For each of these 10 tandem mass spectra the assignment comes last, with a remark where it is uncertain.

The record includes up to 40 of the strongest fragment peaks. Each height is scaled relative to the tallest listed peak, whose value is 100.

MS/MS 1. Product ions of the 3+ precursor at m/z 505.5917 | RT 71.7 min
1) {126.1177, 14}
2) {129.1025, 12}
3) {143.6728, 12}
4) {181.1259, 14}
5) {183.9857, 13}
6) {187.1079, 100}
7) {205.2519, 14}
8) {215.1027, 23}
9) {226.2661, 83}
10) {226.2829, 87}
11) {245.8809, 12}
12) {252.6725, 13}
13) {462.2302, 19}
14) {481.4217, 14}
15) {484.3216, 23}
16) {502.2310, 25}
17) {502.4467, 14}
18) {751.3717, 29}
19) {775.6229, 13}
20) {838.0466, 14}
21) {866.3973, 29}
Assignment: DVLALHDAAFASER
ID confidence: fairly confident, 90%
Assignments:
- 462.23: y4
- 751.37: y7
- 866.40: y8
- 502.23: y9++
- 215.10: b2
- 187.11: a2

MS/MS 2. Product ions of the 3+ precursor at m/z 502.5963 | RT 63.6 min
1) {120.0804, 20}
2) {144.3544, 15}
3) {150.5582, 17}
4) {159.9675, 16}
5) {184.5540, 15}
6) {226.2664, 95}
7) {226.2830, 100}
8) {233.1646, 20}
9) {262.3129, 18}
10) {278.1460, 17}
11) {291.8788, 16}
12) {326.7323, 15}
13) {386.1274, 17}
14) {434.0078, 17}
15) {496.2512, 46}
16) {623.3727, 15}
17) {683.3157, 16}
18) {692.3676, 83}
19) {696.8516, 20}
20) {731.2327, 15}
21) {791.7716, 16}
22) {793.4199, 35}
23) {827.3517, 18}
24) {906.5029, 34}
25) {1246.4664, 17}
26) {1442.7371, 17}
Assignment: IFSDHLTPVSAYR
ID confidence: fairly confident, 90%
Assignments:
- 496.25: y4
- 692.37: y6
- 793.42: y7
- 906.50: y8
- 696.85: y12++
- 233.16: a2
- 120.08: imm F

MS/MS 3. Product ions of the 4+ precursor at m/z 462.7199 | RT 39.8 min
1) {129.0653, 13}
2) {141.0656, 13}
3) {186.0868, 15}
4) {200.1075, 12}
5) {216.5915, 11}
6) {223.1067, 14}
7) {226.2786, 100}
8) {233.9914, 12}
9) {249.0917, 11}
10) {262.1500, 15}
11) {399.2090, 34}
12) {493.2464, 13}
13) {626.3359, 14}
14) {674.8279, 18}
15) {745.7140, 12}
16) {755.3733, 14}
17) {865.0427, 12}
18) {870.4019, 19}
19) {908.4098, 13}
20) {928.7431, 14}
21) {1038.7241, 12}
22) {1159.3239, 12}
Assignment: GGAADGAHVEIDENLHSR
ID confidence: fairly confident, 90%
Assignments:
- 262.15: y2
- 399.21: y3
- 200.11: y3++
- 626.34: y5
- 755.37: y6
- 870.40: y7
- 674.83: y11++
- 186.09: b3

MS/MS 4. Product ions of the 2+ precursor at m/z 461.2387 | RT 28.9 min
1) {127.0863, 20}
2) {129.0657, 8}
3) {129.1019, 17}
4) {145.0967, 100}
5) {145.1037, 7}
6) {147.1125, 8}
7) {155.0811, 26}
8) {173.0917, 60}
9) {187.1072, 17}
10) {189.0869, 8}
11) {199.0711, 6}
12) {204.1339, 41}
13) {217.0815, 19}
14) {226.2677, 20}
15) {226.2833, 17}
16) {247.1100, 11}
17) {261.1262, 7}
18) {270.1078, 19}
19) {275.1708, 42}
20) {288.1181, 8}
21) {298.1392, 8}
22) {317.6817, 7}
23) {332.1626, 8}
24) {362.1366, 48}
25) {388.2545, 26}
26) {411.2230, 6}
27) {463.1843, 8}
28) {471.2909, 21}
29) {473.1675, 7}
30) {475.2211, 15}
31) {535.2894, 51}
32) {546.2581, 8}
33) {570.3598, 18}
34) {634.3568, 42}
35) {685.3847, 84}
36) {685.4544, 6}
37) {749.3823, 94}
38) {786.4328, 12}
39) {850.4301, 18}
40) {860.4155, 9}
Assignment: ATDVM[Oxidation]IAGK
ID confidence: confident, 99%
Assignments:
- 147.11: y1
- 204.13: y2
- 275.17: y3
- 388.25: y4
- 535.29: y5
- 634.36: y6
- 317.68: y6++
- 749.38: y7
- 850.43: y8
- 173.09: b2
- 288.12: b3
- 129.10: y1-H2O
- 187.11: y2-NH3
- 471.29: y5-CH4SO
- 570.36: y6-CH4SO
- 685.38: y7-CH4SO
- 786.43: y8-CH4SO
- 155.08: b2-H2O
- 270.11: b3-H2O
- 145.10: a2
- 129.07: internal AG
- 189.09: internal TD-CO
- 199.07: internal TD-H2O
- 217.08: internal TD
- 247.11: internal VM[Oxidation]
- 261.13: internal M[Oxidation]I
- 332.16: internal M[Oxidation]IA
- 362.14: internal DVM[Oxidation]
- 463.18: internal TDVM[Oxidation]
- 475.22: internal DVM[Oxidation]I

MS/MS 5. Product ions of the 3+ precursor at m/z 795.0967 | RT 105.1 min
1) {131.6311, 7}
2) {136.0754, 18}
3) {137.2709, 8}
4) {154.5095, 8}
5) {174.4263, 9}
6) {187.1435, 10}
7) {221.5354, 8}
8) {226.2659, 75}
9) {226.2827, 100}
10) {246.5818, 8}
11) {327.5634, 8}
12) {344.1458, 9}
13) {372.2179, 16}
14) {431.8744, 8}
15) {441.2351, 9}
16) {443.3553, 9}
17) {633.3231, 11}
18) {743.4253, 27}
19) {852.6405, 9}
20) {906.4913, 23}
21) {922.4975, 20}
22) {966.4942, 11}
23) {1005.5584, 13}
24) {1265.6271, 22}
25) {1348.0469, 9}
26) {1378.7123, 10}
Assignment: TLTAVHDAILDDLVYPTEIVGK
ID confidence: tentative, 60%
Assignments:
- 743.43: y7
- 372.22: y7++
- 906.49: y8
- 1005.56: y9
- 922.50: b9
- 1265.63: b12
- 633.32: b12++
- 1378.71: b13
- 187.14: a2
- 344.15: internal LDD
- 441.24: internal PTEI
- 136.08: imm Y

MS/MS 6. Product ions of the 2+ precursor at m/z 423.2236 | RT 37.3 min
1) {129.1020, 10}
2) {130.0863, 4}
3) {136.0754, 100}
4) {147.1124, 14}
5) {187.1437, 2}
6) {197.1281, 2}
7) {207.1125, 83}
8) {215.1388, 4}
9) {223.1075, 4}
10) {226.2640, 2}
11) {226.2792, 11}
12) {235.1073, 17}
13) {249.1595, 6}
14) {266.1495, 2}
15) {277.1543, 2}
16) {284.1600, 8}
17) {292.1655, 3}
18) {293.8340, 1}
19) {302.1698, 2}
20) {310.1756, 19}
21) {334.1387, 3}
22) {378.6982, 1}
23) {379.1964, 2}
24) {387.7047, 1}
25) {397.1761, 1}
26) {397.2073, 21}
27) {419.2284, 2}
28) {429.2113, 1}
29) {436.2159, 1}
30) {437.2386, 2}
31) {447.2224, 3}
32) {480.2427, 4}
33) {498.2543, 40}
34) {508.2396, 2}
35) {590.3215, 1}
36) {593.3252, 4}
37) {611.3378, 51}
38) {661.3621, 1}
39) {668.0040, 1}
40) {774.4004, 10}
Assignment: AYITSYK
ID confidence: confident, 99%
Assignments:
- 147.11: y1
- 310.18: y2
- 397.21: y3
- 498.25: y4
- 611.34: y5
- 774.40: y6
- 387.70: y6++
- 235.11: b2
- 129.10: y1-H2O
- 130.09: y1-NH3
- 292.17: y2-H2O
- 379.20: y3-H2O
- 480.24: y4-H2O
- 593.33: y5-H2O
- 378.70: y6-H2O++
- 207.11: a2
- 187.14: internal IT-CO
- 197.13: internal IT-H2O
- 215.14: internal IT
- 249.16: internal YI-CO
- 277.15: internal YI
- 284.16: internal ITS-H2O
- 302.17: internal ITS
- 136.08: imm Y

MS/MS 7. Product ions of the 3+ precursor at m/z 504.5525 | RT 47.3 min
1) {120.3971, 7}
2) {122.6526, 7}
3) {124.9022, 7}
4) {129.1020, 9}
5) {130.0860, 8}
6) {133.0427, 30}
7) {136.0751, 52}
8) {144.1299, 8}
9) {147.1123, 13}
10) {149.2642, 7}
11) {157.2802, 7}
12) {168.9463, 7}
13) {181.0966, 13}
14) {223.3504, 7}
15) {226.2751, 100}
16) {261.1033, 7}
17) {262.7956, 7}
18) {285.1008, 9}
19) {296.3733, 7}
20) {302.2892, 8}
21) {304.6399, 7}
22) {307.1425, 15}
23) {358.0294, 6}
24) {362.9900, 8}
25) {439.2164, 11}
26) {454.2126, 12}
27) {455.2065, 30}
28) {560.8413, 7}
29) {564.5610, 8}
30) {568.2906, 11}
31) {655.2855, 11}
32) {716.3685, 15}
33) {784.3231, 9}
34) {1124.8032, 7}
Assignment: HM[Oxidation]LGLC[Carbamidomethyl]ESNFC[Carbamidomethyl]K
ID confidence: confident, 99%
Assignments:
- 147.11: y1
- 307.14: y2
- 454.21: y3
- 655.29: y5
- 784.32: y6
- 285.10: b2
- 455.21: b4
- 568.29: b5
- 129.10: y1-H2O
- 130.09: y1-NH3
- 133.04: imm C(cam)

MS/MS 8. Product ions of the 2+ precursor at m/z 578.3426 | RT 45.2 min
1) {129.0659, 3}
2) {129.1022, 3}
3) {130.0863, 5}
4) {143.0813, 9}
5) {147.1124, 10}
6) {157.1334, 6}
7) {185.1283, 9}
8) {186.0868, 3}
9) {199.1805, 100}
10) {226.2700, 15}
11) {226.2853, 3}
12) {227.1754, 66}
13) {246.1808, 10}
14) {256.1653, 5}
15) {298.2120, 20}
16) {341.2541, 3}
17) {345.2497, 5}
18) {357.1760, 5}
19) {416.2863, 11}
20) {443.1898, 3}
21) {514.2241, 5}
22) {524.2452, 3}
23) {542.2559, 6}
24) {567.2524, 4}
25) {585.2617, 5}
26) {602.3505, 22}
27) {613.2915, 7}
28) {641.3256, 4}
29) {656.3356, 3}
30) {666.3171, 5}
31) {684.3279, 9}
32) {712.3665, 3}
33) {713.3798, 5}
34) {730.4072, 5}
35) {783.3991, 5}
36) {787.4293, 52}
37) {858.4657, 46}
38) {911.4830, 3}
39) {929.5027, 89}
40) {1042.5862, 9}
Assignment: LLAAGQGEAVVK
ID confidence: confident, 99%
Assignments:
- 147.11: y1
- 246.18: y2
- 345.25: y3
- 416.29: y4
- 602.35: y6
- 730.41: y7
- 787.43: y8
- 858.47: y9
- 929.50: y10
- 1042.59: y11
- 227.18: b2
- 298.21: b3
- 129.10: y1-H2O
- 130.09: y1-NH3
- 713.38: y7-NH3
- 199.18: a2
- 129.07: internal AG
- 143.08: internal AA
- 157.13: internal LA-CO
- 185.13: internal LA
- 186.09: internal GQ
- 256.17: internal LAA
- 357.18: internal GEAV

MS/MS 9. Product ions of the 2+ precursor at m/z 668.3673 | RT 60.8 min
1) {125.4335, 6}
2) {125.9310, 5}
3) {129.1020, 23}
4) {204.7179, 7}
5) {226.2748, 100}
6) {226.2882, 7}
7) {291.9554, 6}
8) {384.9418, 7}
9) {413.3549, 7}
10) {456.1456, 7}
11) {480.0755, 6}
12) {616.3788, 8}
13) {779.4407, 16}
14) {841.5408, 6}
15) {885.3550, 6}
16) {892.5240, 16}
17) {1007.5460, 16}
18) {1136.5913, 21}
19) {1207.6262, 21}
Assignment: KAEDIYTQLVR
ID confidence: confident, 99%
Assignments:
- 616.38: y5
- 779.44: y6
- 892.52: y7
- 1007.55: y8
- 1136.59: y9
- 1207.63: y10

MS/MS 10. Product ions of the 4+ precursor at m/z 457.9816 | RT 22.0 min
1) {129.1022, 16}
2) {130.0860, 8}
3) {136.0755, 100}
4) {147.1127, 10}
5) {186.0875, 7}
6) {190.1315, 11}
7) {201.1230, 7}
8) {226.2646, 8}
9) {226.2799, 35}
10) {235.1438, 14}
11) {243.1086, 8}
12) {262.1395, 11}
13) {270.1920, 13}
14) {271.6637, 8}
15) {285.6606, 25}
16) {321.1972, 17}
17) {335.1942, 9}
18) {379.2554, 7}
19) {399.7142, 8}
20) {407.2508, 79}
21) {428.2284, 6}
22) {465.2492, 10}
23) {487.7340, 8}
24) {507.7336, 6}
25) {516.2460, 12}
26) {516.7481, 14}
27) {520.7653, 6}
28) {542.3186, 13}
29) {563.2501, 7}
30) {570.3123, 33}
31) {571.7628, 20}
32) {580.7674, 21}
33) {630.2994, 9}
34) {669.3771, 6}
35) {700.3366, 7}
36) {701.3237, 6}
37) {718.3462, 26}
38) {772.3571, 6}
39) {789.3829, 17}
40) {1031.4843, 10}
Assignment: RLHYVEGGQAGNREDK
ID confidence: confident, 99%
Assignments:
- 147.11: y1
- 262.14: y2
- 718.35: y6
- 789.38: y7
- 487.73: y9++
- 1031.48: y10
- 516.25: y10++
- 580.77: y11++
- 630.30: y12++
- 270.19: b2
- 407.25: b3
- 570.31: b4
- 285.66: b4++
- 669.38: b5
- 335.19: b5++
- 399.71: b6++
- 428.23: b7++
- 520.77: b9++
- 129.10: y1-H2O
- 130.09: y1-NH3
- 700.34: y6-H2O
- 701.32: y6-NH3
- 772.36: y7-NH3
- 507.73: y10-NH3++
- 571.76: y11-H2O++
- 379.26: a3
- 542.32: a4
- 186.09: internal GQ
- 243.11: internal GGQ
- 136.08: imm Y
- 516.75: y10++ isotope

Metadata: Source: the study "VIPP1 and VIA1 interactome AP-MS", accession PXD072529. Species listed for the study: Synechocystis sp. PCC 6803 and Chlamydomonas reinhardtii. Sample details: extract: co-immunoprecipitation eluate, in-gel trypsin digest. Proteins were digested with trypsin. Peptide fragmentation: HCD.